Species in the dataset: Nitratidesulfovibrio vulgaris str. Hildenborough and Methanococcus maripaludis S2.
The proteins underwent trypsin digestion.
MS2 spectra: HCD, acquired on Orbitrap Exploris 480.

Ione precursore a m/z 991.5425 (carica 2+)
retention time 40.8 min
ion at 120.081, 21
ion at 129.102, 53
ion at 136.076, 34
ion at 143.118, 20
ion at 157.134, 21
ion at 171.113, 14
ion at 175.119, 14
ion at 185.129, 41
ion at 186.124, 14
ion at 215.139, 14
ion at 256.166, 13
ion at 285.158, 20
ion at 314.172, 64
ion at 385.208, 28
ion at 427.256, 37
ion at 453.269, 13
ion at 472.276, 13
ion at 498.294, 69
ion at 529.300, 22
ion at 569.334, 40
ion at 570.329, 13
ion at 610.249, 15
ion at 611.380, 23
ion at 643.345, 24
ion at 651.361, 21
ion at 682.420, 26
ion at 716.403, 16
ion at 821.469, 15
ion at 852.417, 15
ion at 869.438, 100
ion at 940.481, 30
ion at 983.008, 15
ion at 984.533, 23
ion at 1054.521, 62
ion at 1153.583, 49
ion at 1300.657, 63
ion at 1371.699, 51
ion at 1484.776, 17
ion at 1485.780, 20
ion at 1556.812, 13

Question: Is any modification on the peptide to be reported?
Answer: No, nothing to report.

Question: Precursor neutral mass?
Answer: In daltons, 1981.070, from (m/z − 1.00728) × 2.

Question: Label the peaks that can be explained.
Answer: 120.08 is immonium F, 129.10 is y1-H2O+, 157.13 is a2+, 185.13 is b2+, 256.17 is int ALA, 285.16 is int VNA, 314.17 is b3+, 427.26 is b4+, 472.28 is y4+, 498.29 is b5+, 529.30 is y5+, 610.25 is int PENGPD, 611.38 is b6+, 643.35 is y6+, 682.42 is b7+, 852.42 is y8-NH3+, 869.44 is y8+, 940.48 is y9+, 1054.52 is y10+, 1153.58 is y11+, 1300.66 is y12+, 1371.70 is y13+, 1484.78 is y14+, 1485.78 is y14+ 13C

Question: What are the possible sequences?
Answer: AIEIALAFVNAPENGPDLK
Confidence: 0.99

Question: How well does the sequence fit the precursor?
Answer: The calculated m/z comes out at 991.5333, for an error of +9.3 ppm.

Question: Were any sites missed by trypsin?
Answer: There are none.